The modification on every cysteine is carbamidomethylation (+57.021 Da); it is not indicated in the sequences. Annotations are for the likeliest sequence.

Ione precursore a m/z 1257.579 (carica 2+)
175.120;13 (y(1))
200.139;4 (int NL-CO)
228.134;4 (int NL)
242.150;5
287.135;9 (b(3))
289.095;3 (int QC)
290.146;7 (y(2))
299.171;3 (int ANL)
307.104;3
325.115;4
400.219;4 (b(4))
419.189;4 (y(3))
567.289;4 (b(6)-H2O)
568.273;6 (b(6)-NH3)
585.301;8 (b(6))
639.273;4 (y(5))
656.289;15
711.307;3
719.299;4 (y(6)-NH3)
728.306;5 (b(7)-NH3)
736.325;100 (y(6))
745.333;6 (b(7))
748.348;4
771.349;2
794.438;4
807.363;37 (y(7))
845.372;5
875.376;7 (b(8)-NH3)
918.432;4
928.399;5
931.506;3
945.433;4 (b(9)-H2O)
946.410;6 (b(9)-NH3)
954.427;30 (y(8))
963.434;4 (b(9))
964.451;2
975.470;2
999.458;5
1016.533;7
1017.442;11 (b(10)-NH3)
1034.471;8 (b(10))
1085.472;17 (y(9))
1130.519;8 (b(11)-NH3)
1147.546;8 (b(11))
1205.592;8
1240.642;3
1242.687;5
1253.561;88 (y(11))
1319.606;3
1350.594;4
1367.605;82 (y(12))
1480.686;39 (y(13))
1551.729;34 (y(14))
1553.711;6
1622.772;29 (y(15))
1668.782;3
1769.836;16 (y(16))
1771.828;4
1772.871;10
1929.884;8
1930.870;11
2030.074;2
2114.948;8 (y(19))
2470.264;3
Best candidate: TANLGQCFAAINPAMFAPGYEDR (high)
Formula: C110H164N30O34S2 | Bonds covered: 17 of 22 | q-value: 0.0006 | From protein: Malate dehydrogenase (NEMVEDRAFT_v1g202059, A7RTU3) | Location: 298-320 | Organism: Nematostella vectensis | Measured neutral mass: 2513.143 Da | Stretches of unproven order: T1-N3, G5-Q6, P13-A14, G19-Y20

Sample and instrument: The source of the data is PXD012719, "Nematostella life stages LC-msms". Sample organism: Nematostella vectensis. The peptides come from proteins digested with trypsin. For these measurements the instrument was Q Exactive. Fragment peaks have been charge-reduced to 1+ wherever their charge could be determined.